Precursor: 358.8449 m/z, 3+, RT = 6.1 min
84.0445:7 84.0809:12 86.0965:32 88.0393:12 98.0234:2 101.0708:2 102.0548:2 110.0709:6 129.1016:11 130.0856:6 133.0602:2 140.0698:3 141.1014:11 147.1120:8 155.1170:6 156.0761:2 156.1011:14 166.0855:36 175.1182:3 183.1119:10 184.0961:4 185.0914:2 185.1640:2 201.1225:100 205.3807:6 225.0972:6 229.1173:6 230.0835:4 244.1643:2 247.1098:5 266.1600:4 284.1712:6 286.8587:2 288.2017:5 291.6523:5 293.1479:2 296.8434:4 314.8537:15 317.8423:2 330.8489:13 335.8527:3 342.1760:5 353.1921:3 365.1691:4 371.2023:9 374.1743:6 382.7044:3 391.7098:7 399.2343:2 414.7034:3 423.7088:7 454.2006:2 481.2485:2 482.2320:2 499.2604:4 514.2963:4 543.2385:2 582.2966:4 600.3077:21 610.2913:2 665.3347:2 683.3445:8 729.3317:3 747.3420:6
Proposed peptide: DIVM(ox)TQSHK
How sure: 99%
Competing matches: none close
Theoretical neutral mass: 1073.5175 Da; Mass error: -4.3 ppm; Explained intensity: 65%; Termini: one end was not made by the enzyme; Residues whose order the peaks leave open: D1-I2
Fragment annotation: imm Q-NH3 at 84.04, imm K-NH3 at 84.08, imm L/I at 86.10, a1 at 88.04, imm Q at 101.07, imm H at 110.07, y1-H2O at 129.10, y1-NH3 at 130.09, y1 at 147.11, a2 at 201.12, internal SH at 225.10, b2 at 229.12, internal VM(ox) at 247.11, y2-H2O at 266.16, y2 at 284.17, y5-H2O 2+ at 291.65, y6-CH4SO 2+ at 342.18, y3-H2O at 353.19, y6-H2O 2+ at 365.17, y3 at 371.20, y6 2+ at 374.17, y7-CH4SO 2+ at 391.71, y7-H2O 2+ at 414.70, y7 2+ at 423.71, internal TQSH at 454.20, y4-H2O at 481.25, y4-NH3 at 482.23, y4 at 499.26, y5-H2O at 582.30, y5 at 600.31, y6-CH4SO at 683.34, y6-H2O at 729.33, y6 at 747.34

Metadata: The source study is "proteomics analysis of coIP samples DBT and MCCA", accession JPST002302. Sample species: Mus musculus. Conditions of this sample: treatment: anti-DBT antibody pull-down. The digest was prepared with trypsin. The spectra come from Q Exactive, and fragmentation was by HCD.